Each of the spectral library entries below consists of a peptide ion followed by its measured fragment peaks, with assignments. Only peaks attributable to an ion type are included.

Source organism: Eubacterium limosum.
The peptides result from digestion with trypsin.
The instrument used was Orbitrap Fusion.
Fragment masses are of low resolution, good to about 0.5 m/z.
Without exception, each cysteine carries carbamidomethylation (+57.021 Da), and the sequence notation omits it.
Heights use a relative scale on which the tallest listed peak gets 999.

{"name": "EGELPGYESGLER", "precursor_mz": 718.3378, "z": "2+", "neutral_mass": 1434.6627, "ms2": [[298.1, 70, "b3-H2O"], [316.1, 106, "b3"], [401.3, 54, "a4"], [411.2, 74, "b4-H2O"], [429.3, 94, "b4"], [474.3, 30, "y4"], [504.5, 485, "y9++"], [560.7, 87, "y10++"], [561.3, 162, "y5"], [562.2, 41, "y5 13C"], [565.3, 24, "b6-H2O"], [625.5, 140, "y11++"], [690.3, 120, "y6"], [691.4, 40, "y6 13C"], [709.6, 185, "prec-H2O++"], [728.4, 64, "b7-H2O"], [746.4, 36, "b7"], [853.4, 48, "y7"], [875.4, 45, "b8"], [892.5, 34, "y8-H2O"], [910.5, 48, "y8"], [911.4, 26, "y8 13C"], [934.5, 25, "a9"], [1007.6, 999, "y9"], [1008.5, 568, "y9 13C"], [1120.6, 59, "y10"], [1121.6, 29, "y10 13C"]]}
Posterior probability: 99%